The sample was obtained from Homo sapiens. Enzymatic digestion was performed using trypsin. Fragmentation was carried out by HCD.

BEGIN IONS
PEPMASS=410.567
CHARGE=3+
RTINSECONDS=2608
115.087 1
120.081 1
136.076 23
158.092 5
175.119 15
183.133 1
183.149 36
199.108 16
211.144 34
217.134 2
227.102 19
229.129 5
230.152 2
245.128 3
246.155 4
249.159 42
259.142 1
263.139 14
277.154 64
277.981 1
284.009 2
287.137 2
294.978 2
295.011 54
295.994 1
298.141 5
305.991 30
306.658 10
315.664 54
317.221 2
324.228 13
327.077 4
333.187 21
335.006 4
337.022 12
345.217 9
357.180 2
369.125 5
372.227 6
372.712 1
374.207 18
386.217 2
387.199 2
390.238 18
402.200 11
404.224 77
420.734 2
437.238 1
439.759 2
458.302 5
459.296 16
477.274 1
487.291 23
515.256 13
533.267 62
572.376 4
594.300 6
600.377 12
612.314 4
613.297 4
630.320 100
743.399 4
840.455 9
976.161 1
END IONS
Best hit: LYIPLPEASAR - confident
Modified residues: none
Chemical formula: C57H92N14O16
Matched intensity: 81%
Backbone bonds with an ion: 9 of 10
Protein: Fidgetin-like protein 1 (FIGNL1, Q6PIW4)
Location: 563-573
Stretches of unproven order: L1-Y2
Peak annotations:
* 630.320 = y6
* 404.224 = y4
* 277.154 = b2
* 533.267 = y5
* 315.664 = y6²⁺
* 249.159 = a2
* 183.149 = internal IP-CO
* 211.144 = internal IP
* 136.076 = Imm-Y
* 487.291 = b4
* 333.187 = y3
* 227.102 = internal PE
* 374.207 = internal YIP
* 390.238 = b3
* 459.296 = a4
* 199.108 = internal PE-CO
* 175.119 = y1
* 324.228 = internal IPL
* 515.256 = y5-H2O
* 600.377 = b5
* 306.658 = y6-H2O²⁺
* 840.455 = y8
* 372.227 = b3-H2O
* 298.141 = internal PEA
* 158.092 = y1-NH3
* 229.129 = y2-NH3
* 743.399 = y7
* 246.155 = y2
* 613.297 = y6-NH3
* 572.376 = a5
* 612.314 = y6-H2O
* 387.199 = y4-NH3
* 420.734 = y8²⁺
* 386.217 = y4-H2O
* 259.142 = b2-H2O
* 477.274 = y9²⁺
* 437.238 = internal PLPE